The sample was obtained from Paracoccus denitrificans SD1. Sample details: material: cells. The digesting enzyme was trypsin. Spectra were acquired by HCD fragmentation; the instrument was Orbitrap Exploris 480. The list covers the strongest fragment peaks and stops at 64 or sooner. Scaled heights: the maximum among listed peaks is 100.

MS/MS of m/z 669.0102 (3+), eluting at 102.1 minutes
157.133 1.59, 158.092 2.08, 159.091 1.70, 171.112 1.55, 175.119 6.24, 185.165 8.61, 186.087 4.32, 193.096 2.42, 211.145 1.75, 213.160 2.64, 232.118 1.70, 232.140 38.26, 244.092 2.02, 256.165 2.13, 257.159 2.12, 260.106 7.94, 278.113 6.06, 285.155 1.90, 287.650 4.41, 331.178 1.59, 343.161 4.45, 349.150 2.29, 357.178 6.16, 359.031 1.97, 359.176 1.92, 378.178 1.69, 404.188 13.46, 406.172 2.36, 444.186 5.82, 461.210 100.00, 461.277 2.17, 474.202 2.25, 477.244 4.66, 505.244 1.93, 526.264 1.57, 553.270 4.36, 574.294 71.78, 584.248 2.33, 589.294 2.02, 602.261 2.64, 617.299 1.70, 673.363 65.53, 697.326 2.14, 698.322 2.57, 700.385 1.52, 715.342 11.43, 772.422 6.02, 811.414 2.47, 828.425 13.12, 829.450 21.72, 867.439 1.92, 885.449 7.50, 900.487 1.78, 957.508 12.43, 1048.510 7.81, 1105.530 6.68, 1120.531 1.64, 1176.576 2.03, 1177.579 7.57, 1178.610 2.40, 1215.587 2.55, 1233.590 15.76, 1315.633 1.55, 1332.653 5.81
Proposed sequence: AGMVDQLIGYGAGVVLGGDGR
Match confidence: 99%
Close rivals: n/a
Theoretical neutral mass: 2004.0099 Da
Mass error: -0.5 ppm
Explained intensity: 91%
Backbone bonds with an ion: 17 of 20
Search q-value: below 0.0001
Observed mass: 2004.009 Da
Stretches of unproven order: A1-M3, G18-D19
Peak annotations: y5 = 461.210 | y6 = 574.294 | y7 = 673.363 | y2 = 232.140 | y9 = 829.450 | b13 = 1233.590 | y4 = 404.188 | b8 = 828.425 | y11 = 957.508 | b7 = 715.342 | internal VL-CO = 185.165 | b3 = 260.106 | b10 = 1048.510 | b9 = 885.449 | b11 = 1105.530 | y1 = 175.119 | internal DQL = 357.178 | internal GYG = 278.113 | y8 = 772.422 | y5-NH3 = 444.186 | b14 = 1332.653 | internal VDQ = 343.161 | y6²⁺ = 287.650 | internal GAG = 186.087 | internal VL = 213.160 | b6 = 602.261 | b7-NH3 = 698.322 | b13-H2O = 1215.587 | b6-H2O = 584.248 | internal GYGA = 349.150 | b5 = 474.202 | b7-H2O = 697.326 | internal GVV = 256.165 | y1-NH3 = 158.092 | b12 = 1176.576 | y13²⁺ = 589.294 | internal DQ = 244.092 | b4 = 359.176 | b9-H2O = 867.439 | internal GAGV = 285.155 | y10 = 900.487 | a4 = 331.178 | internal IG = 171.112 | b14-NH3 = 1315.633